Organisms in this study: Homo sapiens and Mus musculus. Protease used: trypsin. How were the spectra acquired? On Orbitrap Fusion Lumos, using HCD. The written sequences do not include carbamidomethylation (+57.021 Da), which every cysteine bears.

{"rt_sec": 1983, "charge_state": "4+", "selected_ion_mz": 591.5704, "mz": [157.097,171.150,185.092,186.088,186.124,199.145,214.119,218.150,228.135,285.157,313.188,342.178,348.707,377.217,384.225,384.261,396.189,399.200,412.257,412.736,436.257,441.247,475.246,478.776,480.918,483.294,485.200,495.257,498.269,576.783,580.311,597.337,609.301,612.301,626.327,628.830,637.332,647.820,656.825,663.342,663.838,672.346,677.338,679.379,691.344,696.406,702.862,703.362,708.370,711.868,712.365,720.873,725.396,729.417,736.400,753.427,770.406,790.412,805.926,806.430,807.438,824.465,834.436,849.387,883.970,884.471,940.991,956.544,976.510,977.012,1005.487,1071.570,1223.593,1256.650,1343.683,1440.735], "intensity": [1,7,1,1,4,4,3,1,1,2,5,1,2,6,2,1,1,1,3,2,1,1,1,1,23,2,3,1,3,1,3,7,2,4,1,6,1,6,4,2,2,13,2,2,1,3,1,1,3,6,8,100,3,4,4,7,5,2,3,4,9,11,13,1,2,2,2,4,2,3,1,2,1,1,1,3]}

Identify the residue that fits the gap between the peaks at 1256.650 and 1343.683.
The residue mass of serine (S) is 87.032, which matches the gap of 87.033.

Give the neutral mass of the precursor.
2362.252 Da, calculated as (m/z − 1.00728) × 4.

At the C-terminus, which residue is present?
Lysine, written K.

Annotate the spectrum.
ion	m/z
y2 +AK	218.150
y4 +FA	436.257
y6 +HR	729.417
y8 +NI	956.544
y8++	478.776
y9 +D	1071.570
y11 +GQ	1256.650
y11++	628.830
y12 +S	1343.683
y12++	672.346
y13 +P	1440.735
y13++	720.873
y13+++	480.918
y14++ +V	770.406
y15++ +A	805.926
y16++ +G	834.436
y17++ +V	883.970
y18++ +N	940.991
y19++ +A	976.510
b2 +VV	199.145
b3 +N	313.188
b4 +V	412.257
b5 +A	483.294
b6 +N	597.337
b7 +V	696.406
b8 +G	753.427
b9 +A	824.465
y12-H2O++	663.342
y12-NH3++	663.838
y13-H2O++	711.868
y13-NH3++	712.365
b6-NH3	580.311
b7-NH3	679.379
b8-NH3	736.400
b9-NH3	807.438
a2	171.150
a4	384.261
VG internal	157.097
PS internal	185.092
AN internal	186.088
VN-CO internal	186.124
VN internal	214.119
NI internal	228.135
NVA internal	285.157
ANVG internal	342.178
VNVA internal	384.225
NVAN internal	399.200
PSGQD internal	485.200
y15++ 13C	806.430
y17++ 13C	884.471
y19++ 13C	977.012

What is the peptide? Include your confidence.
1) VVNVANVGAVPSGQDNIHRFAAK, 99%